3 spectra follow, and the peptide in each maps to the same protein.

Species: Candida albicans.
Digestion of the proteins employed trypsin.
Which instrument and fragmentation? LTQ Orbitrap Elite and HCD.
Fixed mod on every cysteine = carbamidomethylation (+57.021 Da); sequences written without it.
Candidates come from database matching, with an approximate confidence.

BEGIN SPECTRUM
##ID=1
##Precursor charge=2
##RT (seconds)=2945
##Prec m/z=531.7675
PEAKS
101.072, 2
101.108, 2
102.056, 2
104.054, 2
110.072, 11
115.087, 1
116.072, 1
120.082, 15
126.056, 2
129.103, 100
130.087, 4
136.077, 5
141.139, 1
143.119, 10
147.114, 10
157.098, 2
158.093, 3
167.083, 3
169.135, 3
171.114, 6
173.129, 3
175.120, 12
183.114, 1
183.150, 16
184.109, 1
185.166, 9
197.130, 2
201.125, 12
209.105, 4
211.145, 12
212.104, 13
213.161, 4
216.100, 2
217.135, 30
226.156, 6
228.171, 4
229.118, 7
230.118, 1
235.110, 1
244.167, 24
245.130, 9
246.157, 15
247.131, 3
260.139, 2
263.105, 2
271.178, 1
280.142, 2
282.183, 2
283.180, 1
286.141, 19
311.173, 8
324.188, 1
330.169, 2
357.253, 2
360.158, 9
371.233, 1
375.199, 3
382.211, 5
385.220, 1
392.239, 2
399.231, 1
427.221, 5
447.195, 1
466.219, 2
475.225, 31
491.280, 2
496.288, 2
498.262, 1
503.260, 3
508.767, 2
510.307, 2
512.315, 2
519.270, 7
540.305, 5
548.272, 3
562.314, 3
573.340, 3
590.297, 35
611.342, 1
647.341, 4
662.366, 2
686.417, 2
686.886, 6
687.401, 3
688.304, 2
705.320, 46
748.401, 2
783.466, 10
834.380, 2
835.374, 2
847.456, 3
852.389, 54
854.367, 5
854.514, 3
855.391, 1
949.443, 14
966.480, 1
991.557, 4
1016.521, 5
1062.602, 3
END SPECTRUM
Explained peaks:
175.120 → y1
246.157 → y2
375.199 → y3
503.260 → y4
590.297 → y5
705.320 → y6
852.389 → y7
949.443 → y8
475.225 → y8++
211.145 → b2
158.093 → y1-NH3
834.380 → y7-H2O
466.219 → y8-H2O++
183.150 → a2
360.158 → PFD internal
101.072 → Imm-Q
102.056 → Imm-E
120.082 → Imm-F
Sequences that fit:
* LPFDSQEAR [0.99]

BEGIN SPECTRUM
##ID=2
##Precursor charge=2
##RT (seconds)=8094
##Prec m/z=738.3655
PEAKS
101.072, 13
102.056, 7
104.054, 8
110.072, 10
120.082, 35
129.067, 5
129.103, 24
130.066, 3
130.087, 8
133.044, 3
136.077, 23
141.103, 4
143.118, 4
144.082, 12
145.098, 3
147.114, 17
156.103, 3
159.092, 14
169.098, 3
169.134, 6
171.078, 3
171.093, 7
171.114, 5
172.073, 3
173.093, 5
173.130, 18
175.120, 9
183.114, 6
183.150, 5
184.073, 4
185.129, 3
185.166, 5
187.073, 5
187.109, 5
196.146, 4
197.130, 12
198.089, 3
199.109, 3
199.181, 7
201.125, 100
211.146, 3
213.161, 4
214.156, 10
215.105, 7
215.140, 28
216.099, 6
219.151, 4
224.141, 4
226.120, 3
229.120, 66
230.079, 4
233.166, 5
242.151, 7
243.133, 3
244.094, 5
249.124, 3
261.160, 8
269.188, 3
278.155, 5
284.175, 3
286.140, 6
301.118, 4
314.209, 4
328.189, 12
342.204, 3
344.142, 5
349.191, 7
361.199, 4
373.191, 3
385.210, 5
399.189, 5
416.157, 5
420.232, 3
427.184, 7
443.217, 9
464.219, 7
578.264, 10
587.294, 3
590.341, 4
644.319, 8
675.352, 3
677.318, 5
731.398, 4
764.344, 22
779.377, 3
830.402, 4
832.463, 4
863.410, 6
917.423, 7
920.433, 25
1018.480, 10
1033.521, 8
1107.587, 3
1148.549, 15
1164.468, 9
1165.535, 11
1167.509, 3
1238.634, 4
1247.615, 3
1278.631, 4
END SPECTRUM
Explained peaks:
147.114 → y1
278.155 → y2
349.191 → y3
464.219 → y4
578.264 → y5
764.344 → y6
863.410 → y7
920.433 → y8
1033.521 → y9
1148.549 → y10
1247.615 → y11
229.120 → b2
328.189 → b3
443.217 → b4
129.103 → y1-H2O
130.087 → y1-NH3
201.125 → a2
286.140 → DLG internal
301.118 → NDA internal
385.210 → VDLG internal
416.157 → WND internal
104.054 → Imm-M
159.092 → Imm-W
Sequences that fit:
* DLVDLGVWNDAMK [0.99]

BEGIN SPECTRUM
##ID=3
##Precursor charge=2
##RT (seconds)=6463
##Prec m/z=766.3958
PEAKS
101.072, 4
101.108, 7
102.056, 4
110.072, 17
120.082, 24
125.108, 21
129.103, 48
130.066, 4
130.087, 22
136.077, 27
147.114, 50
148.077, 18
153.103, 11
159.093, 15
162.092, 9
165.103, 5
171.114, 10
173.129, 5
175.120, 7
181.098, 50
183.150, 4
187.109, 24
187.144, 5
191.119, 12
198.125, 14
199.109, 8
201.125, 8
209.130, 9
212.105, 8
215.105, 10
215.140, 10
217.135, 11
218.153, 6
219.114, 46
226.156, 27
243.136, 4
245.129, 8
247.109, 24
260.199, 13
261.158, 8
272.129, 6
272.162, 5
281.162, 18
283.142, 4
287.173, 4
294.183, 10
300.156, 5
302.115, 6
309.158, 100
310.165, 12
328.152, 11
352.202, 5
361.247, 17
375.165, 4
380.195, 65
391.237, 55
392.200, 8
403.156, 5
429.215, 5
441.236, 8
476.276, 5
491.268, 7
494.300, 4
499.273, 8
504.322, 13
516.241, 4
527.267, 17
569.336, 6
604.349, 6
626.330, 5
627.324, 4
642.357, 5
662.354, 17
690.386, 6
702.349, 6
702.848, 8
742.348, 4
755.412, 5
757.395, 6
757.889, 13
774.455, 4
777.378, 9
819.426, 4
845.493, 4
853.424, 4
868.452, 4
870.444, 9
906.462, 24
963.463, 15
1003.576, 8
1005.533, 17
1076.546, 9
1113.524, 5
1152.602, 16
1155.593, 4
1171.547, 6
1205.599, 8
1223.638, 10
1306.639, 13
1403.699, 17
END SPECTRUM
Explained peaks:
147.114 → y1
260.199 → y2
361.247 → y3
476.276 → y4
662.354 → y5
777.378 → y6
963.463 → y7
1076.546 → y8
1205.599 → y9
1306.639 → y10
1403.699 → y11
702.349 → y11++
226.156 → b2
569.336 → b5
755.412 → b6
870.444 → b7
1171.547 → b9
129.103 → y1-H2O
130.087 → y1-NH3
209.130 → b2-NH3
853.424 → b7-NH3
101.108 → a1
757.395 → precursor-H2O++
757.889 → precursor-NH3++
328.152 → PTE internal
429.215 → ELW internal
441.236 → PTEL internal
742.348 → PTELWD internal
102.056 → Imm-E
159.093 → Imm-W
702.848 → y11++ 13C
Sequences that fit:
* KPTELWDWDTLK [0.99]
Probable co-eluting peptide: DVGSGLGTAAVIVMNK (2+, m/z 766.42): b2 215.105, y2 261.158, y3 392.200, y4 491.268, y5 604.349, y7 774.455, y8 845.493

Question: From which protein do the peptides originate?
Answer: Ribonucleoside-diphosphate reductase (RNR1, Q5A0N3).

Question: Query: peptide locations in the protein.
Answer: LPFDSQEAR (520-528), KPTELWDWDTLK (577-588), DLVDLGVWNDAMK (647-659).

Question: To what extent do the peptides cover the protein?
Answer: 34 of 854 residues, which is 4%.